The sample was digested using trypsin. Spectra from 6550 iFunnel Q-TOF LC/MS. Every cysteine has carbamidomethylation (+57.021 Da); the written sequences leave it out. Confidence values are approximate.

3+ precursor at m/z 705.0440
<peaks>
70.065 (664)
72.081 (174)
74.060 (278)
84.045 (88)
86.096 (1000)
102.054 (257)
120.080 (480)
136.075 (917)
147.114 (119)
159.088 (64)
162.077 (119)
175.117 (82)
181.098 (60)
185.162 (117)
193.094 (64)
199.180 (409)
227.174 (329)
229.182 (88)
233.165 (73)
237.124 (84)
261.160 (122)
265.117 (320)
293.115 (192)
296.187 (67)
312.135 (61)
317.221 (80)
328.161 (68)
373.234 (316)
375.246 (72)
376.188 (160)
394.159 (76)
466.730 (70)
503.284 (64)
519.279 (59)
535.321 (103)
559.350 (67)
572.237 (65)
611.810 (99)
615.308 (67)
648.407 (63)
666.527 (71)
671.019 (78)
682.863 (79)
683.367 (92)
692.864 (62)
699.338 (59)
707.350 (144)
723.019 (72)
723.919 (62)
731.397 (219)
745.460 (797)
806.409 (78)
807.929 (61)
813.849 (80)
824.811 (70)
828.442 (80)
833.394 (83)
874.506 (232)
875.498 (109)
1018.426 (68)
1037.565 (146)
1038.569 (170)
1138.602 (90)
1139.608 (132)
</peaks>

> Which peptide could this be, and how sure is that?
1) LLFLDEPFTYEPLAFGLK (0.99)

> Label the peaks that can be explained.
70.065	imm. P
74.060	y1²⁺
84.045	imm. E-H2O
86.096	imm. L/I
102.054	imm. E
120.080	imm. F
136.075	imm. Y
147.114	y1
199.180	a2
227.174	b2
233.165	internal LF-CO
237.124	internal TY-CO
261.160	internal LF
265.117	internal TY
293.115	internal YE
317.221	y3
373.234	y7²⁺
376.188	internal FLD
394.159	internal TYE
519.279	y9²⁺
535.321	y5
648.407	y6
682.863	y12-H2O²⁺
683.367	y12-NH3²⁺
731.397	b6
745.460	y7
828.442	b7
874.506	y8
1037.565	y9
1038.569	y9+i
1138.602	y10

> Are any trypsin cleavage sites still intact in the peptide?
None present.

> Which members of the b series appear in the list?
b2, b6 and b7.

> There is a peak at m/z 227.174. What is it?
m/z 227.174 corresponds to b2, i.e. the first 2 residues (LL), charge 1+.

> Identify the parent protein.
Transporter substrate-binding domain-containing protein (HU747_03470, A0ABR6V468), residues 207 to 224.